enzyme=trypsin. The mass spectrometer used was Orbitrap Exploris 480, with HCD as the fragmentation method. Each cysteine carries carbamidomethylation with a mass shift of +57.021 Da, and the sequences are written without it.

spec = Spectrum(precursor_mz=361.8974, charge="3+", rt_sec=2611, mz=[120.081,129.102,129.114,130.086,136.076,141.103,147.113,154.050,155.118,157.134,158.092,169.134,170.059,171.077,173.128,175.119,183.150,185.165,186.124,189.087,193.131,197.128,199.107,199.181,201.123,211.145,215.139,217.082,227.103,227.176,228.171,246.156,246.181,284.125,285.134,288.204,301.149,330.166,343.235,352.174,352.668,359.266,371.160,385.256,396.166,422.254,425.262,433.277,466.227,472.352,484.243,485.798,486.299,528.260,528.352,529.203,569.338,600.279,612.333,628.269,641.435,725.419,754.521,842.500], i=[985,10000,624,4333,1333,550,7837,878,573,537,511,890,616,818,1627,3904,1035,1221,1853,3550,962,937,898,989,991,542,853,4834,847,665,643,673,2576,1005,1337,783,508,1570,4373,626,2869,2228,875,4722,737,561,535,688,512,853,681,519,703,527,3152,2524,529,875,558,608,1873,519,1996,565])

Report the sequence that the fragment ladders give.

With m/z 361.8974 and charge 3+, the precursor has a neutral mass of 1082.670 Da.

From a start of water plus a proton (19.018), the y ions read from the C-terminal end:
y1 147.113: +128.095 = K
y2 246.181: +99.068 = V
y3 343.235: +97.054 = P
y5 528.352: +185.117 = possibly G + K (order not shown)
y6 641.435: +113.083 = L/I
y7 754.521: +113.086 = L/I
Last y ion to MH+: 329.16 = residues left unassigned

b series, N-terminal residue first, counted from a proton (1.007):
b2 201.123: +200.116 = possibly L/I + S, or T + V (order not shown)
b3 330.166: +129.043 = E

These singly charged ions give only part of the sequence: [gap 200.116]ELL[gap 185.117]PVK. L = Leu or Ile.

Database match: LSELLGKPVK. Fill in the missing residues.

LS weighs 200.116, for the gap of 200.116.
GK weighs 185.116, for the gap of 185.117.
Calculated mass 1082.670 Da; observed 1082.670 Da.

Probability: 0.99
Interpreted peaks: 129.102: y_1-H2O | 130.086: y_1-NH3 | 147.113: y_1 | 173.128: a_2 | 201.123: b_2 | 228.171: y_2-H2O | 246.181: y_2 | 330.166: b_3 | 343.235: y_3 | 433.277: y_8-H2O^2+ | 485.798: y_9^2+ | 528.352: y_5 | 641.435: y_6 | 754.521: y_7